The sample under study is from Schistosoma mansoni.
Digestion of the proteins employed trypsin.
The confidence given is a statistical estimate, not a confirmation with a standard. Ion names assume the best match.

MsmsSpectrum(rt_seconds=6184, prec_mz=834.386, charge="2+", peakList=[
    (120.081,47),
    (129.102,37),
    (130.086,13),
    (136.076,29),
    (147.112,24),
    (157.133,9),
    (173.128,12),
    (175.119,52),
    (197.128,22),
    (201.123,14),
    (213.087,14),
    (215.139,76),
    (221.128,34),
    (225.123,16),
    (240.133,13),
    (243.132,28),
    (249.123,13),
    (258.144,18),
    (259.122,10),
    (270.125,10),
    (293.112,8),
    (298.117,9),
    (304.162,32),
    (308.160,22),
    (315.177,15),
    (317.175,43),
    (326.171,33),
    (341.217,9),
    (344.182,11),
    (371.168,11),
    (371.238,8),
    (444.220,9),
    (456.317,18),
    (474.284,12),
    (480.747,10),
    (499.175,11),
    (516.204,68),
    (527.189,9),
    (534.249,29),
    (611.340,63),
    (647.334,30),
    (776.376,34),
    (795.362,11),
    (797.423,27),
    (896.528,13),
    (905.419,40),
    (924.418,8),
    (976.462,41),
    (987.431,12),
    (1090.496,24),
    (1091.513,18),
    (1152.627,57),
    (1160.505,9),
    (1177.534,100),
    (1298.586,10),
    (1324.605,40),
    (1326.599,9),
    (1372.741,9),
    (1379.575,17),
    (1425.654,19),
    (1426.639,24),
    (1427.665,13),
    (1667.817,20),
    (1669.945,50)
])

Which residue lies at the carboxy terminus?
It is arginine (R).

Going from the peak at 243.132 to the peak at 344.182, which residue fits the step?
The gap comes to 101.050. The residue that fits is threonine (T), residue mass 101.048.

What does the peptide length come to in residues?
A total of 14 residues.

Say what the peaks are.
175.12 y1 +R, 304.16 y2 +E, 534.25 y4 +TE, 647.33 y5 +I, 776.38 y6 +E, 905.42 y7 +E, 976.46 y8 +A, 1090.50 y9 +N, 1177.53 y10 +S, 1324.61 y11 +F, 1425.65 y12 +T, 243.13 b2 +EI, 344.18 b3 +T, 1160.51 y10-NH3, 225.12 b2-H2O, 326.17 b3-H2O, 215.14 a2, 221.13 int(TF-CO), 249.12 int(TF), 120.08 imm(F)

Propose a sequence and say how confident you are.
EITFSNAEEITEER
Match confidence: fairly confident, 90%
Not ruled out: none in contention

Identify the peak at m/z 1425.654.
Assignment for m/z 1425.654: y12, i.e. the last 12 residues (TFSNAEEITEER), charge 1+.

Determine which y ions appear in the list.
y1, y2, y4, y5, y6, y7, y8, y9, y10, y11 and y12.

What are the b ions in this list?
b2 and b3.